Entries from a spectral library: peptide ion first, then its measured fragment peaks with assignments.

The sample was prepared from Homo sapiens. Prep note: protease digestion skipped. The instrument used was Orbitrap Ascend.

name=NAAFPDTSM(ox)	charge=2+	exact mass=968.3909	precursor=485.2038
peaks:
> 110.071,112
> 113.071,107
> 120.081,172 "Imm-F"
> 129.102,319
> 132.102,152
> 133.086,106
> 136.076,267
> 158.093,195 "a2"
> 166.054,597 "y1"
> 169.061,110 "b2-NH3"
> 173.092,101
> 173.129,190
> 186.087,378 "b2"
> 196.145,104
> 197.128,321
> 203.103,106
> 207.113,98
> 209.103,104
> 213.087,132
> 214.156,172
> 215.139,87
> 224.140,138
> 225.124,122
> 237.091,161
> 240.099,106 "b3-NH3"
> 242.150,129
> 243.134,198
> 253.086,255 "y2"
> 257.125,352 "b3"
> 265.119,93
> 269.125,86
> 281.124,137
> 296.125,92 "internal-PDT-H2O"
> 314.135,161 "internal-PDT"
> 340.163,114
> 352.199,220
> 353.182,126
> 366.168,360
> 367.140,108
> 368.223,105
> 383.159,88
> 385.208,178
> 391.174,156
> 431.171,99
> 435.228,98
> 451.230,85
> 467.182,168
> 468.256,132
> 490.241,175
> 548.201,162 "y5-H2O"
> 561.279,161
> 566.213,588 "y5"
> 599.351,999
> 620.318,133
> 649.286,109 "y6-CH4SO"
> 690.322,143
> 708.329,118
> 710.390,172
> 713.281,142 "y6"
> 740.341,230
> 748.367,88
> 771.413,648
> 819.369,104
> 950.542,514
END
Confidence in the match: firm